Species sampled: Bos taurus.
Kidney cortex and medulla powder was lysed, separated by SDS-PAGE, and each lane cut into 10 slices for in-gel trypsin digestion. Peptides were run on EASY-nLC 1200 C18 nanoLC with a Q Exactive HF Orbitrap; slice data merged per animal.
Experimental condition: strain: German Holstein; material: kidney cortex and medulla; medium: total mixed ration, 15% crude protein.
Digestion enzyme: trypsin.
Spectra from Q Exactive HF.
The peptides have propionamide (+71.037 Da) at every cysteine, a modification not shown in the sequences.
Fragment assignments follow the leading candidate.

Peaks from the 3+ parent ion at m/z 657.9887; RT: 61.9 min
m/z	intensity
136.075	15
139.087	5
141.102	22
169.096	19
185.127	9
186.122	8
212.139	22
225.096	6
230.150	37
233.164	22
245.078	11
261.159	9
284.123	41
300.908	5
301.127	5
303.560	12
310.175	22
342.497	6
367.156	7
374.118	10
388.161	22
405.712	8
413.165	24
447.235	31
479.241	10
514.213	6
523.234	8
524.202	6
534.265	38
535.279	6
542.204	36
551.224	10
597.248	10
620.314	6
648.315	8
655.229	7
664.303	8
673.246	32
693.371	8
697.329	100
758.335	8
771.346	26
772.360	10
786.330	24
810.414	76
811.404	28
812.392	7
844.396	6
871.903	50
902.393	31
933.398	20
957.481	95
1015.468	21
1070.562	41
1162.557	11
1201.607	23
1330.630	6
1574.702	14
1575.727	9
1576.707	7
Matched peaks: y2 +YK 310.175, y3 +H 447.235, y4 +S 534.265, y5 +Y 697.329, y6 +I 810.414, y6^2+ 405.712, y7 +F 957.481, y7^2+ 479.241, y8 +L 1070.562, y9 +M 1201.607, y10 +E 1330.630, y12 +DE 1574.702, y14^2+ +PA 871.903, b2 +TK 230.150, b7 771.346, b8 +M 902.393, b9 +L 1015.468, b10 +F 1162.557, b2-H2O 212.139, internal PA-CO 141.102, internal PA 169.096, internal SH 225.096, internal LF-CO 233.164, internal DE 245.078, internal LF 261.159, internal PAD 284.123, internal HY 301.127, internal DEE 374.118, internal YSH 388.161, internal PADE 413.165, internal PADEE 542.204, internal YSHY 551.224, internal PADEEM 673.246, immonium Y 136.075
Possible sequences:
* TKPADEEMLFIYSHYK - 99%
PTMs: none; Formula: C91H134N20O27S; Calculated mass: 1970.9448 Da; Error: -0.3 ppm; Share of listed intensity explained: 79%; From protein: Acyl-CoA-binding protein (DBI, P07107); Position in protein: 18-33; Taxon: Bos taurus